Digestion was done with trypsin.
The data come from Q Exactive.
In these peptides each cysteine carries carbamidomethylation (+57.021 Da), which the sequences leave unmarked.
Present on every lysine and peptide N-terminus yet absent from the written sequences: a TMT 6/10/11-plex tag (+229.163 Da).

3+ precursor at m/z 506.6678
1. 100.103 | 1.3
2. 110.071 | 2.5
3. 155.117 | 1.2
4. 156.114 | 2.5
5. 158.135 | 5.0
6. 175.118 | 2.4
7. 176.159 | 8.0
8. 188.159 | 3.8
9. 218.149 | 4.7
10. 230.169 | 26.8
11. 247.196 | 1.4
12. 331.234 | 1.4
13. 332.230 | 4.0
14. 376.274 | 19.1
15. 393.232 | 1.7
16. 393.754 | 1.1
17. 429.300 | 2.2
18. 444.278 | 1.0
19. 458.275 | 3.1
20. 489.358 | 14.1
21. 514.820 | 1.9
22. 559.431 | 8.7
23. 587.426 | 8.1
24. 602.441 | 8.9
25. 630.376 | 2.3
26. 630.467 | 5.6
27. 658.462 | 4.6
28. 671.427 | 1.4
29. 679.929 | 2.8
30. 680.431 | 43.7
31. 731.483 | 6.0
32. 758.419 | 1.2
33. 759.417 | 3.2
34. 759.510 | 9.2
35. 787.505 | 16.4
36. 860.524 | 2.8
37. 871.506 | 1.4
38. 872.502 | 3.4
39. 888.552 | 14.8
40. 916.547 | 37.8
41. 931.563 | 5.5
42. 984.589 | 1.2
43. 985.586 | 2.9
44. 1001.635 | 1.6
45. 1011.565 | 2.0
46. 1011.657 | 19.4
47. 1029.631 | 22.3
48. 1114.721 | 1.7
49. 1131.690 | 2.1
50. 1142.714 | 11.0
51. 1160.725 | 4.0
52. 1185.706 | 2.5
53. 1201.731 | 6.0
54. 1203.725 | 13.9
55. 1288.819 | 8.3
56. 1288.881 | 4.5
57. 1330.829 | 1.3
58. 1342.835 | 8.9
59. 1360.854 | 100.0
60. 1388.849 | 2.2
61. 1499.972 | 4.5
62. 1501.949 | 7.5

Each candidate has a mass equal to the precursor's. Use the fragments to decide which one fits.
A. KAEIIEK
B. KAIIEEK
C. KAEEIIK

KAEEIIK, option C.

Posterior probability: 95%
What each peak is: 230.169 is whole tag, 376.274 is y1, 489.358 is y2, 559.431 is a1, 587.426 is b1, 602.441 is y3, 630.467 is a2, 658.462 is b2, 731.483 is y4, 759.510 is a3, 787.505 is b3, 860.524 is y5, 888.552 is a4, 916.547 is b4, 931.563 is y6, 1001.635 is a5, 1029.631 is b5, 1114.721 is a6, 1142.714 is b6